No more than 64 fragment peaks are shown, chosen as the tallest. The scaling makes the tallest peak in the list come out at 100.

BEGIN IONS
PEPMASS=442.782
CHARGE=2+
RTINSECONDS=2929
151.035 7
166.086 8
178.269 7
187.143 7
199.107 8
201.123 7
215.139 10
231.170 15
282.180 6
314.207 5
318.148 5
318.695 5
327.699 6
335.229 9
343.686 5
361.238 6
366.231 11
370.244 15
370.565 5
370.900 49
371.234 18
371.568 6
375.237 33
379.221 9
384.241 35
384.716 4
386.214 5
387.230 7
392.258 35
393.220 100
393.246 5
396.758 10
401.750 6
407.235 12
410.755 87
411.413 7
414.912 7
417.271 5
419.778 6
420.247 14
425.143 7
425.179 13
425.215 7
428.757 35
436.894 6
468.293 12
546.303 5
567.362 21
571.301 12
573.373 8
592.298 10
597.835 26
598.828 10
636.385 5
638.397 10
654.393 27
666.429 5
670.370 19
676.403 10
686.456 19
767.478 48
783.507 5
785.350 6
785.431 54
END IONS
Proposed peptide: TPLRVSLV - 0.99
Calculated monoisotopic mass: 883.5491 Da
Explained intensity: 30%
Bond coverage: 7 of 7
Protein match: ATP-dependent RNA helicase DDX51 (DDX51, Q8N8A6)
Protein's organism: Homo sapiens
Observed mass: 883.549 Da
Stretches of unproven order: none
What each peak is: y2 231.17; y4 417.27; y5 573.37; y6 686.46; y7 783.51; y7(2+) 392.26; b2 199.11; b4 468.29; b5 567.36; b6 654.39; b6(2+) 327.70; b7 767.48; b7(2+) 384.24; b6-H2O 636.39; b6-H2O(2+) 318.70; b7-H2O(2+) 375.24; internal PLRVSL 666.43

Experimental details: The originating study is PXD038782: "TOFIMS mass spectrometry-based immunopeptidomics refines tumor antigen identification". Taxonomy: Homo sapiens. The study implements ion mobility timsTOF mass spectrometry for immunopeptidomics of HLA-presented peptides and compares it with orbitrap-based immunopeptidomics on benign and malignant primary samples of solid tissue and hematological origin. Benign tissue immunopeptidomes were used to build reference databases and to identify tumor antigens. Sample conditions: extract: HLA ligand immunoaffinity purification; method: Orbitrap Fusion Lumos DDA. Which protease was used? None; the peptides were measured undigested. For these spectra the fragmentation method was CID.